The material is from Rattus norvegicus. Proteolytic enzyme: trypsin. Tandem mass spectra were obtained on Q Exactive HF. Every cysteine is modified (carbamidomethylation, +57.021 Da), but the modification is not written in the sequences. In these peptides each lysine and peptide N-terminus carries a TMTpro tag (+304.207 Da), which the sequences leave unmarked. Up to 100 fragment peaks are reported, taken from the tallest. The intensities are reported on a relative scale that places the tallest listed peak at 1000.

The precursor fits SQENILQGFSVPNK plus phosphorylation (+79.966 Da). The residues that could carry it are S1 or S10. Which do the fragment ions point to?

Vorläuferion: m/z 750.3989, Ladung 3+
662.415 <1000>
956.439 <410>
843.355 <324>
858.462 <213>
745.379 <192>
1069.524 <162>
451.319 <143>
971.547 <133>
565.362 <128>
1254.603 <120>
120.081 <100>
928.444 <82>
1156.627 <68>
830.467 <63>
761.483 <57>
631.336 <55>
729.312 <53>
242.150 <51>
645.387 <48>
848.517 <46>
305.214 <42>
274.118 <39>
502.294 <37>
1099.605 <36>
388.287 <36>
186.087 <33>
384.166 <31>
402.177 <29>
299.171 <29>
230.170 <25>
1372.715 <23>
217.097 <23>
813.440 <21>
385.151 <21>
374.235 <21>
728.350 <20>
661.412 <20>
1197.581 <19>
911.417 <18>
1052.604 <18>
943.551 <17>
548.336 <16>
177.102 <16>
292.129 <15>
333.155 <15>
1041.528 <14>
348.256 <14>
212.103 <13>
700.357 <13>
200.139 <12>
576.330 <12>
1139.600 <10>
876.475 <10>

The modification is placed on S1, which gives S[Phospho]QENILQGFSVPNK. Localization to S1 is in line with b4 at 843.355, b5 at 956.439 and b6 at 1069.524; localization to S10 is not.

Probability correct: 99%
Ion assignments:
mz,ion
120.081,imm F
186.087,int(QG)
212.103,int(PN)
242.150,int(LQ)
274.118,int(GFS-H2O)
292.129,int(GFS)
299.171,int(LQG)
305.214,tag ion
333.155,int(QGF)
451.319,y1
502.294,b2-H3PO4
548.336,y2-NH3
565.362,y2
631.336,b3-H3PO4
645.387,y3-NH3
662.415,y3
729.312,b3
745.379,b4-H3PO4
761.483,y4
843.355,b4
848.517,y5
858.462,b5-H3PO4
928.444,a5
956.439,b5
971.547,b6-H3PO4
1041.528,a6
1052.604,y7
1069.524,b6
1099.605,b7-H3PO4
1156.627,b8-H3PO4
1197.581,b7
1254.603,b8